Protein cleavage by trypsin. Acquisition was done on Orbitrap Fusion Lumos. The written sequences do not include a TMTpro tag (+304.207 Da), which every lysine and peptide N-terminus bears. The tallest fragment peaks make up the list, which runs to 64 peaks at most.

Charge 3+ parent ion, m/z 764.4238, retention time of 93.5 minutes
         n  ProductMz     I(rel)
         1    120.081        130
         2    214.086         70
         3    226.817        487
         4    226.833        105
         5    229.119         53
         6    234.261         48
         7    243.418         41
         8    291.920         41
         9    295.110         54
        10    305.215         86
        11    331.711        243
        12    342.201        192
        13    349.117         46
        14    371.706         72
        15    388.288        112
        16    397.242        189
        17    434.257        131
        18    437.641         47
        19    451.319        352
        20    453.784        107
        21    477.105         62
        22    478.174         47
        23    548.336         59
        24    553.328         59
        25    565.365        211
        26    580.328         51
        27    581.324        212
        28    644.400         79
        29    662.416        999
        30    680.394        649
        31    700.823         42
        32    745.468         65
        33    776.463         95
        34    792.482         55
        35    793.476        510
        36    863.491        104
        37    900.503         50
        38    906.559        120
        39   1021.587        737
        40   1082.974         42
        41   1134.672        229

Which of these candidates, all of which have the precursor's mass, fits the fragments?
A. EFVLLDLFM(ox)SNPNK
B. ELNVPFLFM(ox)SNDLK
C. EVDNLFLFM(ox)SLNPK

The peptide is EFVLLDLFM(ox)SNPNK (A). Matched ions (b and y): 13 for A, 4 for B and 4 for C.

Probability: 99%
Peak annotations: 451.319 is y1, 565.365 is y2, 662.416 is y3, 331.711 is y3 2+, 776.463 is y4, 863.491 is y5, 434.257 is b1, 581.324 is b2, 680.394 is b3, 793.476 is b4, 906.559 is b5, 1021.587 is b6, 1134.672 is b7, 548.336 is y2-NH3, 644.400 is y3-H2O, 553.328 is a2, 229.119 is internal LD, 295.110 is internal FM(ox), 342.201 is internal LLD, 349.117 is internal M(ox)SN, 120.081 is immonium F, 305.215 is intact tag